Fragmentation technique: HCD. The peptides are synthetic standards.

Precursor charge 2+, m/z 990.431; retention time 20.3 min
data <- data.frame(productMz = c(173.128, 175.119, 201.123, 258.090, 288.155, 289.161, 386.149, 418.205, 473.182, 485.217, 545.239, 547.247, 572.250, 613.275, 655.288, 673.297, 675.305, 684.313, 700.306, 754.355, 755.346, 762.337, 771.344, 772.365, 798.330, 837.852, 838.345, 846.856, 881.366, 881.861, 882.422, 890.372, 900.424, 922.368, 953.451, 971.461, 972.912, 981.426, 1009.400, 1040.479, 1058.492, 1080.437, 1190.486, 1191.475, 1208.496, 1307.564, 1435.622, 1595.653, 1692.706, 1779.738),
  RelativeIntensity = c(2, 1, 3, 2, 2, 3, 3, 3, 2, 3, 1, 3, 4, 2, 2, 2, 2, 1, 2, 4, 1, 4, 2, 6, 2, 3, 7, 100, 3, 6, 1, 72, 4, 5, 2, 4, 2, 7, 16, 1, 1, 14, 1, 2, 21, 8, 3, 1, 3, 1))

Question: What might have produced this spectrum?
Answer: TVSPC(cam)QVQASC(cam)SQEENR
Chance of being right: 99%
Other possibilities: none

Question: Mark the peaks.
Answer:
mz,ion
173.128,a2
175.119,y1
201.123,b2
258.090,PC(cam) internal
288.155,b3
289.161,y2
386.149,PC(cam)Q internal
418.205,y3
473.182,SPC(cam)Q internal
485.217,PC(cam)QV internal
545.239,b5
547.247,y4
613.275,PC(cam)QVQ internal
655.288,b6-18
673.297,b6
675.305,y5
684.313,PC(cam)QVQA internal
754.355,b7-18
755.346,b7-17
762.337,y6
772.365,b7
798.330,y13^2
837.852,y14-18^2
838.345,y14-17^2
846.856,y14^2
881.366,y15-18^2
881.861,y15-17^2
890.372,y15^2
900.424,b8
922.368,y7
953.451,b9-18
971.461,b9
981.426,precursor-18^2
1009.400,y8
1040.479,b10-18
1058.492,b10
1080.437,y9
1190.486,y10-18
1191.475,y10-17
1208.496,y10
1307.564,y11
1435.622,y12
1595.653,y13
1692.706,y14
1779.738,y15